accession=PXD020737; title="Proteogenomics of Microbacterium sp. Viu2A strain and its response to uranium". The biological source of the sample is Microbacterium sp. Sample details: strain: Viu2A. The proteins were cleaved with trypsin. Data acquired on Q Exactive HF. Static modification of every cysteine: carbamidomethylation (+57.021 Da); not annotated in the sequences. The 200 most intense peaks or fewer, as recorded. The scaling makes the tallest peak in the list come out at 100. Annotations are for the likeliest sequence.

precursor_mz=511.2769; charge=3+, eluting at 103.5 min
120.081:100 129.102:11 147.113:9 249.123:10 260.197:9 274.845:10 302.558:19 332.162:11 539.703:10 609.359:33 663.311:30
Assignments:
147.113	y1 +K
260.197	y2 +L
609.359	y5 +TTF
663.311	b6
332.162	b6²⁺
129.102	y1-H2O
249.123	int(TF)
120.081	imm F
Best candidate: SGKFNEFLTTFLK (confidence 90%)
PTMs: none
Molecular formula: C73H110N16O20
Precursor mass error: +0.4 ppm
Share of listed intensity explained: 84%
Bonds covered: 4 of 12
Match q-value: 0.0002
Precursor neutral mass: 1530.809 Da
Order not fixed by the main ion series: S1-E6, F7-L8, T9-F11